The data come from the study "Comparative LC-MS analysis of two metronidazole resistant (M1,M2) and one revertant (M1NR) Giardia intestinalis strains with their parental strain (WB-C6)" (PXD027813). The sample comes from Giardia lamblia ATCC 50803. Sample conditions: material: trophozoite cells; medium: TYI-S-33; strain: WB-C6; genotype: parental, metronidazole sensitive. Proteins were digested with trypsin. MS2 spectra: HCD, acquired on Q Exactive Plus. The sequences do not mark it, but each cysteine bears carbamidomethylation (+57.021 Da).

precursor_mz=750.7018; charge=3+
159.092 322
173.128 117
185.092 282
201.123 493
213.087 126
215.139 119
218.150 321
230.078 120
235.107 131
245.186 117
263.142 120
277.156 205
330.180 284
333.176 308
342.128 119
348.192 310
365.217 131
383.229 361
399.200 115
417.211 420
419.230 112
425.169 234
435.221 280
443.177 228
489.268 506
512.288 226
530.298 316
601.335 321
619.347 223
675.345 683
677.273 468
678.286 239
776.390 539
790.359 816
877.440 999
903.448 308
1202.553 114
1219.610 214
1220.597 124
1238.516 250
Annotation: 218.15 [y2] | 333.18 [y3] | 489.27 [y5] | 675.35 [y6] | 776.39 [y7] | 877.44 [y8] | 1219.61 [y11] | 213.09 [b2] | 342.13 [b3] | 443.18 [b4] | 677.27 [b6] | 790.36 [b7] | 903.45 [b8] | 201.12 [y2-NH3] | 1202.55 [y11-NH3] | 425.17 [b4-H2O] | 185.09 [a2] | 215.14 [int. LT] | 230.08 [int. DN] | 235.11 [int. YA] | 348.19 [int. YAL] | 159.09 [immonium W]
Putative peptide: DPETYALLQDNLTTWGVDAK
Est. probability: 0.99
Modifications: none; Formula: C100H152N24O35; Monoisotopic mass: 2249.0852 Da; Explained intensity: 66%; Backbone bonds with an ion: 13 of 19; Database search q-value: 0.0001; Source protein: Trimethylguanosine synthase (GL50803_005613, A8BW33); Position in protein: 93-112; Organism: Giardia intestinalis; Neutral mass: 2249.084 Da; Order taken from the database: D1-P2, Y5-A6, D10-L12, G16-V17, A19-K20